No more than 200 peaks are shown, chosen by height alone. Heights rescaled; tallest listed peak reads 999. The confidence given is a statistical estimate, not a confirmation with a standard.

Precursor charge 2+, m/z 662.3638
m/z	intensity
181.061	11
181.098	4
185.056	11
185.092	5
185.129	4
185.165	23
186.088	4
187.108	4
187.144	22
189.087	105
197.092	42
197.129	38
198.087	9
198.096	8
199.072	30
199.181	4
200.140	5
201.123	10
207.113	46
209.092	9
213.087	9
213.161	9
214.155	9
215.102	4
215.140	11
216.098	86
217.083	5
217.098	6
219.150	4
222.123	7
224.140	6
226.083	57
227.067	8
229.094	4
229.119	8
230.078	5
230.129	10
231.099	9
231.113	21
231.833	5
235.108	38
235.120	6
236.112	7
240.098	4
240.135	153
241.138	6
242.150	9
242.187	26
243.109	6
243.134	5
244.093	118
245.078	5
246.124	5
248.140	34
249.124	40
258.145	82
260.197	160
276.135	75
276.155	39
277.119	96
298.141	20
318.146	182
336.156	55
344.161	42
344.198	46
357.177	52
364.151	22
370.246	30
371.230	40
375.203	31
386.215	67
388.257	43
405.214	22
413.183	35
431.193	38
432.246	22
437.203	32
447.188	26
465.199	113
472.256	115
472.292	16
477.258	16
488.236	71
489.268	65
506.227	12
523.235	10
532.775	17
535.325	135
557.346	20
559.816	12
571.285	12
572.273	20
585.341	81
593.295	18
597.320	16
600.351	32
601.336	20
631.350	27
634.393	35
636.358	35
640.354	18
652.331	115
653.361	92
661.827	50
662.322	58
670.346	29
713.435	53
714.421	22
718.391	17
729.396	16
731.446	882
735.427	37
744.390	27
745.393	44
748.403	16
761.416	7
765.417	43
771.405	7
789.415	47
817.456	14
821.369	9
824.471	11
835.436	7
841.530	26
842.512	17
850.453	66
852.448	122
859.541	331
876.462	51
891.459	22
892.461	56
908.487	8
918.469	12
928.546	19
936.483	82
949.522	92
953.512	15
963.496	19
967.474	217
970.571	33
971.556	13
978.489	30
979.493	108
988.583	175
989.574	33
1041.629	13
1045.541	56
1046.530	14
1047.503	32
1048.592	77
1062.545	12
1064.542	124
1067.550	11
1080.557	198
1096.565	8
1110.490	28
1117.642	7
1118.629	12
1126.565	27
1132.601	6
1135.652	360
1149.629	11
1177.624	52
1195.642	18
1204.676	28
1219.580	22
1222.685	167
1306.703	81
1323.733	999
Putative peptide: TSFEKPVFQLK (strong, 90%)
Modifications: none | Matched intensity: 62% | Cleavages seen: 10 of 10 | From protein: Nucleoporin NUP159 (NUP159, P40477) | Position in protein: 122-132 | Organism: Saccharomyces cerevisiae | Cleavage: one end was not made by the enzyme
Explained peaks:
260.197  y2
388.257  y3
535.325  y4
634.393  y5
731.446  y6
859.541  y7
988.583  y8
1135.652  y9
1222.685  y10
189.087  b2
336.156  b3
465.199  b4
593.295  b5
789.415  b7
936.483  b8
1064.542  b9
532.775  b9++
1177.624  b10
242.187  y2-H2O
370.246  y3-H2O
371.230  y3-NH3
714.421  y6-NH3
842.512  y7-NH3
970.571  y8-H2O
971.556  y8-NH3
1117.642  y9-H2O
1118.629  y9-NH3
559.816  y9-NH3++
1204.676  y10-H2O
318.146  b3-H2O
447.188  b4-H2O
771.405  b7-H2O
918.469  b8-H2O
1046.530  b9-H2O
437.203  a4
761.416  a7
908.487  a8
1149.629  a10
653.361  precursor-H2O++
1323.733  precursor
197.129  int PV
207.113  int SF-CO
214.155  int QL-CO
217.098  int SF-H2O
235.108  int SF
240.135  int EK-H2O
242.150  int QL
248.140  int FQ-CO
249.124  int FE-CO
258.145  int EK
276.135  int FQ
277.119  int FE
344.198  int PVF
364.151  int SFE
375.203  int VFQ
405.214  int FEK
472.256  int PVFQ
472.292  int KPVF
585.341  int PVFQL
236.112  int SF M+1
241.138  int EK-H2O M+1

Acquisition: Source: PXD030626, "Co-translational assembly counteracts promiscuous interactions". The sample was sourced from Saccharomyces cerevisiae. Proteins were digested with trypsin. Instrument of acquisition: Orbitrap Fusion Lumos. Where isotope peaks gave a fragment's charge, it was converted to its singly charged m/z.